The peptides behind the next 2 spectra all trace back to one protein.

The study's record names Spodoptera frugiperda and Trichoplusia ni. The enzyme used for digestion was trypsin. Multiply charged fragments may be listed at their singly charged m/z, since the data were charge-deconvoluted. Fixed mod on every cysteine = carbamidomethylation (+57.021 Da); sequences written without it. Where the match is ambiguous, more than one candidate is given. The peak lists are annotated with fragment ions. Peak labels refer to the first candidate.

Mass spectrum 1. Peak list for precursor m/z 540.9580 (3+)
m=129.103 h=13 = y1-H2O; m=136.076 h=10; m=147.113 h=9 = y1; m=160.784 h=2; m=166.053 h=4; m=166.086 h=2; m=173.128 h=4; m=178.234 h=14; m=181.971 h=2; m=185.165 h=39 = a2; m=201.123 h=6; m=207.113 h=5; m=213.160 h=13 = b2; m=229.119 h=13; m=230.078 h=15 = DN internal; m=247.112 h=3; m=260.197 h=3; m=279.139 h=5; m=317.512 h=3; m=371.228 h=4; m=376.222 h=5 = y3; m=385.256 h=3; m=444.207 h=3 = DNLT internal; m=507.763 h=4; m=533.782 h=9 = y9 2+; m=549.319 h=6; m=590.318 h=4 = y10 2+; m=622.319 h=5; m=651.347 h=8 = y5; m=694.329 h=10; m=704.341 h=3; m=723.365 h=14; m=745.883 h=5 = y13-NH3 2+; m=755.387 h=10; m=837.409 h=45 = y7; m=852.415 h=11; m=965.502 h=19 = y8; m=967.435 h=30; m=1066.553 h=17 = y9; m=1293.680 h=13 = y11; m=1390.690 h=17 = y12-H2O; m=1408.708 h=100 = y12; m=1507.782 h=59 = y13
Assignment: IVDNLTKGEFQTQK [high, 99%]

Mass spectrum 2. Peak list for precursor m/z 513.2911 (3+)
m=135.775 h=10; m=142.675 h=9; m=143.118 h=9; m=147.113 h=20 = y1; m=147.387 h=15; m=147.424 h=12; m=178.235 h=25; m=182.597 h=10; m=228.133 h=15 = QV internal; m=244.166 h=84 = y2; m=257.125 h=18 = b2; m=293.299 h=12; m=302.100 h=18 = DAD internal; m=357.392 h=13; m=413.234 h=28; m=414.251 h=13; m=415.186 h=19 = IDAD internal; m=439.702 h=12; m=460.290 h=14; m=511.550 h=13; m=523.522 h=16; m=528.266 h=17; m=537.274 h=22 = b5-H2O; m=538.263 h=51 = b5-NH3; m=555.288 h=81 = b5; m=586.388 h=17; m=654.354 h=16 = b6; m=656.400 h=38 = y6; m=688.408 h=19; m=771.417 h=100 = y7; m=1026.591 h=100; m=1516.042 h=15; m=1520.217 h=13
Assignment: QQVQAVIDADLLPK [high, 99%]

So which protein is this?
Importin subunit alpha (LOC113493033, A0A7E5VE87, Trichoplusia ni).

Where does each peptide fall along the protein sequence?
QQVQAVIDADLLPK (356-369), IVDNLTKGEFQTQK (370-383).

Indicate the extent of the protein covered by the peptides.
That is 28 of 515 residues, so 5%.